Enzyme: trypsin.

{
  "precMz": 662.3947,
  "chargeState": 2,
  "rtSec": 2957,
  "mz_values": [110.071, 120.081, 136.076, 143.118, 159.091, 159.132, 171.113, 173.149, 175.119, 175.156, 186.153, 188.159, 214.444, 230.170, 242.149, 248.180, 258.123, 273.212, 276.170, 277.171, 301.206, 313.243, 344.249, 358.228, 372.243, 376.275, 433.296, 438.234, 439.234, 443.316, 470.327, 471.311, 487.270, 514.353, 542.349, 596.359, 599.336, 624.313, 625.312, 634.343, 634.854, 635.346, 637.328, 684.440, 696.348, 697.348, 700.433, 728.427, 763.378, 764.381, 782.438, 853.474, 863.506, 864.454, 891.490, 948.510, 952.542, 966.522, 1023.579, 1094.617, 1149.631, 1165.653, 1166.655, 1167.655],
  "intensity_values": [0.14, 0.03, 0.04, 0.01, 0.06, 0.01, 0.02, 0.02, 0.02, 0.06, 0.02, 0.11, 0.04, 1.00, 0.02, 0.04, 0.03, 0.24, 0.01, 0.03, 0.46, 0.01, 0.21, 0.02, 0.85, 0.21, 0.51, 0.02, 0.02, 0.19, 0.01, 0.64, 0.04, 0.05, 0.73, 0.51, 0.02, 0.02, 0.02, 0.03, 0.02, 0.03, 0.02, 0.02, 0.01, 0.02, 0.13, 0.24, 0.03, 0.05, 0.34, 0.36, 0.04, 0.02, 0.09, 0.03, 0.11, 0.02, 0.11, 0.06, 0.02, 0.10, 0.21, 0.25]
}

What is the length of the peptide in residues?
8 residues long.

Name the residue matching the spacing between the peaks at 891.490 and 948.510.
The gap comes to 57.020. The residue that fits is glycine (G), residue mass 57.021.

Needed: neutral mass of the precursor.
Take the m/z, subtract 1.00728, multiply what remains by 2, and you get 1322.775 Da.

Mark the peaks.
y1 +K[TMT6plex] 376.275
y2 +G 433.296
y3 +Y 596.359
y4 +W 782.438
y5 +A 853.474
y6 +V 952.542
y7 +A 1023.579
b1 +[TMT6plex]-A 301.206
b2 +A 372.243
b3 +V 471.311
b4 +A 542.349
b5 +W 728.427
b6 +Y 891.490
b7 +G 948.510
a1 273.212
a2 344.249
a3 443.316
a4 514.353
a5 700.433
AV-CO internal 143.118
AV internal 171.113
AVA internal 242.149
AW internal 258.123
imm Y 136.076
imm W 159.091
intact tag 230.170

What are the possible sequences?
{"[TMT6plex]-AAVAWYGK[TMT6plex]": "99%"}

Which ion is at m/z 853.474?
Ion: y5. m/z: 853.474. Corresponds to the last 5 residues (AWYGK), charge 1+.

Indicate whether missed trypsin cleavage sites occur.
No, none.

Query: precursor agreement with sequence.
The m/z calculates to 662.3949, so the error is -0.3 ppm.